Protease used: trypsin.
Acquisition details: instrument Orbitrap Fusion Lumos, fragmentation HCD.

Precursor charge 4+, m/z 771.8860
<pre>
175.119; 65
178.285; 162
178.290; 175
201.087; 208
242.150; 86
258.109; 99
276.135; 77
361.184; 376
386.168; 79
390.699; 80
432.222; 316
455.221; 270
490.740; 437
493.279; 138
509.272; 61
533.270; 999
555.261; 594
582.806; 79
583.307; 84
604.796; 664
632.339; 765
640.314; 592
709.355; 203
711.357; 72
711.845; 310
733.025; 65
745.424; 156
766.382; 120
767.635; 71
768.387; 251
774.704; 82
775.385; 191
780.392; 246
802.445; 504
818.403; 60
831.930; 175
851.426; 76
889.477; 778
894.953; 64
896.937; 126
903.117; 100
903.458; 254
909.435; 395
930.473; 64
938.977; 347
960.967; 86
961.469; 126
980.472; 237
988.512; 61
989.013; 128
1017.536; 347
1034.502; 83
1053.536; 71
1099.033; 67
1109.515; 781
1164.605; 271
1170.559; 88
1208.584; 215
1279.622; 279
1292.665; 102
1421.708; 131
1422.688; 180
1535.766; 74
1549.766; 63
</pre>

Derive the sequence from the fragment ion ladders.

Converting the precursor at m/z 771.8860 (4+) to neutral mass gives 3083.515 Da.

Here is the y series, read from the C-terminus and starting from water plus a proton (19.018):
y1 175.119: +156.101 = R
y 361.184: +186.065 = a gap, perhaps W, or A + D, or E + G
y 432.222: +71.038 = A
y 533.270: +101.048 = T
y 632.339: +99.069 = V
y 745.424: +113.085 = L/I
y 802.445: +57.021 = G
y 889.477: +87.032 = S
y 1017.536: +128.059 = Q
y 1164.605: +147.069 = F
y 1292.665: +128.060 = Q
y 1421.708: +129.043 = E
y 1549.766: +128.058 = Q
The whole peptide (MH+) lies 1534.76 above the last y ion, matching a gap, not read here

b ions: N-terminus first, starting mass one proton (1.007):
b 493.279: +492.272 = a gap, not read here
b 709.355: +216.076 = a gap, perhaps D + T, or E + S
b 780.392: +71.037 = A
b 909.435: +129.043 = E
b 980.472: +71.037 = A
b 1109.515: +129.043 = E
b 1208.584: +99.069 = V
b 1279.622: +71.038 = A
b 1422.688: +143.066 = E(+14.02)
b 1535.766: +113.078 = L/I

From these steps alone: (492.272 Da)(216.076 Da)AEAEVAE(+14.02)LQEQFQSGLVTA(186.065 Da)R. Leu and Ile weigh the same, so both are written L.

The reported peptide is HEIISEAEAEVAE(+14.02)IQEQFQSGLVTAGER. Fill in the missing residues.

HEII weighs 492.270, for the gap of 492.272.
SE weighs 216.075, for the gap of 216.076.
GE weighs 186.064, for the gap of 186.065.
The peptide's calculated mass is 3083.505 Da.

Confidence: highly likely
Explained peaks: 175.12 = y1, 201.09 = EA internal, 242.15 = IQ internal, 258.11 = QE internal, 276.14 = QF internal, 361.18 = y3, 386.17 = QEQ internal, 390.70 = b7 2+, 432.22 = y4, 455.22 = b8 2+, 490.74 = b9 2+, 493.28 = b4, 509.27 = y10 2+, 533.27 = y5, 555.26 = b10 2+, 582.81 = y11 2+, 583.31 = y11 2+ iso1, 604.80 = b11 2+, 632.34 = y6, 640.31 = b12 2+, 709.36 = b6, 711.36 = y13 2+, 711.85 = b13 2+, 745.42 = y7, 766.38 = y14-H2O 2+, 767.64 = precursor-NH3 4+, 768.39 = b14 2+, 775.39 = y14 2+, 780.39 = b7, 802.45 = y8, 831.93 = y15 2+, 889.48 = y9, 894.95 = y16-NH3 2+, 896.94 = b16 2+, 903.46 = y16 2+, 909.44 = b8, 930.47 = y17-NH3 2+, 938.98 = y17 2+, 960.97 = b17 2+, 961.47 = b17 2+ iso1, 980.47 = b9, 988.51 = y18 2+, 989.01 = y18 2+ iso1, 1017.54 = y10, 1034.50 = b18 2+, 1109.52 = b10, 1164.61 = y11, 1170.56 = b21 2+, 1208.58 = b11, 1279.62 = b12, 1292.67 = y12, 1421.71 = y13, 1422.69 = b13, 1535.77 = b14, 1549.77 = y14